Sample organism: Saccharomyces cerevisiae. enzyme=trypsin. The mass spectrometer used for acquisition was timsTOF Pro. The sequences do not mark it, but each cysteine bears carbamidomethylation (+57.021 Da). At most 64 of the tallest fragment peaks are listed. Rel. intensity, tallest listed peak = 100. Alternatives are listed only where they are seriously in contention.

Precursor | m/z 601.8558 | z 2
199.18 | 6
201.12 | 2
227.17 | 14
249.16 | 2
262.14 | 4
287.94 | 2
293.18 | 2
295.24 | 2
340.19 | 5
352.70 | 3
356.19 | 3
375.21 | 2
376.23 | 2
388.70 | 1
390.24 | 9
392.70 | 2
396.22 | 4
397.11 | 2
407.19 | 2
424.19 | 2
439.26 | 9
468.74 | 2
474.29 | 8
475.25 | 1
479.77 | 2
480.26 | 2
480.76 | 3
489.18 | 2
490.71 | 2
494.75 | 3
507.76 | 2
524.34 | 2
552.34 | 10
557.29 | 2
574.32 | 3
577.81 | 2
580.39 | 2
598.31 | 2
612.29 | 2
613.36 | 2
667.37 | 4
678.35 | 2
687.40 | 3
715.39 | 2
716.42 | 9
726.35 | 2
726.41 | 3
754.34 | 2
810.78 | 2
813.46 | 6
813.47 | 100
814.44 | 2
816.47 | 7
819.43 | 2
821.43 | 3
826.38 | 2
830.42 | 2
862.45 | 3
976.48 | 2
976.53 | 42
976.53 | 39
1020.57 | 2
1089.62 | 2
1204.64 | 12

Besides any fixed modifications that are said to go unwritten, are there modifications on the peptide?
No modifications to list.

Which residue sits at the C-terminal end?
The residue is lysine (K).

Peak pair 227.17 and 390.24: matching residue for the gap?
Observed 163.07, residue mass 163.06, matched to tyrosine (Y).

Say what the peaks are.
y7 = 813.47 | y8 = 976.53 | b2 = 227.17 | int(PLEVI) = 552.34 | int(PLEV) = 439.26 | y6 = 716.42 | b3 = 390.24 | y4 = 474.29 | a2 = 199.18 | int(PLEVID) = 667.37 | y2 = 262.14 | y9 = 1089.62 | y8-H2O++ = 479.77 | y8-NH3++ = 480.26

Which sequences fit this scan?
#1 LLYPLEVIDK - 0.99

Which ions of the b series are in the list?
b2 and b3.

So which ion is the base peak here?
Ion: y7. m/z: 813.47. Corresponds to the last 7 residues (PLEVIDK), charge 1+.

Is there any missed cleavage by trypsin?
The peptide contains none.